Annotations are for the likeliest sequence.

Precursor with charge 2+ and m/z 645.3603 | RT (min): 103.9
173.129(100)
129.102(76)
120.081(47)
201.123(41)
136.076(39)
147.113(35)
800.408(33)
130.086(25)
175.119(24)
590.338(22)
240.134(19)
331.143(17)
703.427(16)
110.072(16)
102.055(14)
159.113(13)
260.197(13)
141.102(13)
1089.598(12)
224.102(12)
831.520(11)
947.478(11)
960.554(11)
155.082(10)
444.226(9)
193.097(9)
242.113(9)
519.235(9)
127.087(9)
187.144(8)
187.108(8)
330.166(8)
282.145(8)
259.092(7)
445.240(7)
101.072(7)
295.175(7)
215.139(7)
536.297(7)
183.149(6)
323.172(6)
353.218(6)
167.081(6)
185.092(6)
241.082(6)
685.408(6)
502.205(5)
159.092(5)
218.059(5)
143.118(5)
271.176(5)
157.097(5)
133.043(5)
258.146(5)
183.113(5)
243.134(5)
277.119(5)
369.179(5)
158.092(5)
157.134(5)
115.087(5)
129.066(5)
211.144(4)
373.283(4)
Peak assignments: 147.113 -> y1 +K, 260.197 -> y2 +L, 373.283 -> y3 +L, 590.338 -> y5 +GC[+57.0215], 831.520 -> y7 +KI, 960.554 -> y8 +E, 1089.598 -> y9 +E, 201.123 -> b2 +SL, 330.166 -> b3 +E, 129.102 -> y1-H2O, 130.086 -> y1-NH3, 536.297 -> y9-H2O++, 183.113 -> b2-H2O, 173.129 -> a2, 331.143 -> internal-IGC[+57.0215], 444.226 -> internal-IGC[+57.0215]L, 102.055 -> immonium E, 133.043 -> immonium C(cam)
Match: SLEEKIGC[+57.0215]LLK 99%
Molecular formula: C56H100N14O18S; Calculated monoisotopic mass: 1288.7061 Da; Precursor mass error: -0.0 ppm; Share of listed intensity explained: 47%; Backbone bonds with an ion: 7 of 10; Measured neutral mass: 1288.706 Da

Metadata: The sample analysed here came from Homo sapiens. Recorded for this sample: material: peripheral blood mononuclear cells; treatment: inflammatory stimulation plus dexamethasone; extract: cytoplasmic proteins. The digest was prepared with trypsin. Method used for fragmentation: HCD.